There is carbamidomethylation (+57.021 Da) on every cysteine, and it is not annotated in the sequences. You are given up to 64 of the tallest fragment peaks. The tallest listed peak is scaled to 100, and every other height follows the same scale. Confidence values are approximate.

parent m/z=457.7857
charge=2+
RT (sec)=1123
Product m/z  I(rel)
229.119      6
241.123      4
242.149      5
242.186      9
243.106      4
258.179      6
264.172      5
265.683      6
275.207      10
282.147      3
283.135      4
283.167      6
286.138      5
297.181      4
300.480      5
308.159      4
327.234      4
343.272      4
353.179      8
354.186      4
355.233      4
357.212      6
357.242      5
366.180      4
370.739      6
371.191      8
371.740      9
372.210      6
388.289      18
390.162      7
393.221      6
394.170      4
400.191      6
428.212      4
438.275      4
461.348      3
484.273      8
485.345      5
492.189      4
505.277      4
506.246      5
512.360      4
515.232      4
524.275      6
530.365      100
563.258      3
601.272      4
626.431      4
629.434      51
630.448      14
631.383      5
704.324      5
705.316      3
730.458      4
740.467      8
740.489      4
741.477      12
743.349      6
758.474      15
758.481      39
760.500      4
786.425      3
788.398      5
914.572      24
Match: GVEVAALKK
How sure: 0.99
Theoretical neutral mass: 913.5597 Da
Precursor error: -3.1 ppm
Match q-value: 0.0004
Taxon: Flavobacterium johnsoniae
Peak annotations: 275.207 is y2 | 388.289 is y3 | 530.365 is y5 | 265.683 is y5 2+ | 629.434 is y6 | 758.474 is y7 | 286.138 is b3 | 258.179 is y2-NH3 | 740.467 is y7-H2O | 370.739 is y7-H2O 2+ | 229.119 is int VE | 242.149 is int VAA | 242.186 is int LK | 355.233 is int VAAL | 371.191 is int EVAA

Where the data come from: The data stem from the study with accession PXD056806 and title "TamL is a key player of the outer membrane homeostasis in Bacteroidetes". Source species: Flavobacterium johnsoniae. The sample: medium: CYE medium. Proteolytic enzyme: trypsin. Instrument = timsTOF Pro.